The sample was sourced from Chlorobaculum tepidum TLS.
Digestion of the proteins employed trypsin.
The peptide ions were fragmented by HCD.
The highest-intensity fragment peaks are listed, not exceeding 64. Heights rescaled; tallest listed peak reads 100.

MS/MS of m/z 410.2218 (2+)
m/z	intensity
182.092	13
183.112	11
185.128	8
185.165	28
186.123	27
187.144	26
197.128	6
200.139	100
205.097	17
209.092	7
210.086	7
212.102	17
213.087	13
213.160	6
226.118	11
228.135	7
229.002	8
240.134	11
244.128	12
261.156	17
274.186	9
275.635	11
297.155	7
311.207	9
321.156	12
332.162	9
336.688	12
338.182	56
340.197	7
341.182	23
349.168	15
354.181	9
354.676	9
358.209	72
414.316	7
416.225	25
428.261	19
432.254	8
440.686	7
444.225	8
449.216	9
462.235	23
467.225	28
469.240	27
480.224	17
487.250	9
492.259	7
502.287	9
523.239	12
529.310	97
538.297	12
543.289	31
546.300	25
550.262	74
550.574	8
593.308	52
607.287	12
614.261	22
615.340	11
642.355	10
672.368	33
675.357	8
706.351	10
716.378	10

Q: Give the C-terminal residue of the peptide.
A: Lysine, written K.

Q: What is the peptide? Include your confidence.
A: FGKEPNK
Posterior probability: 98%

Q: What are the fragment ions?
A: y2 = 261.156, y3 = 358.209, y4 = 487.250, y4++ = 244.128, y5 = 615.340, y6 = 672.368, y6++ = 336.688, b2 = 205.097, b4 = 462.235, y3-H2O = 340.197, y3-NH3 = 341.182, y4-H2O = 469.240, b4-H2O = 444.225

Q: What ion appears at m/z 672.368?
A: The peak at m/z 672.368 comes from y6, that is, the last 6 residues (GKEPNK), charge 1+.

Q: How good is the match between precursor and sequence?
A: That is an error of +0.5 ppm, since the calculated m/z is 410.2216.

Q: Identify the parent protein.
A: Chaperone protein DnaK (dnaK, Q8KEP3), residues 350 to 356.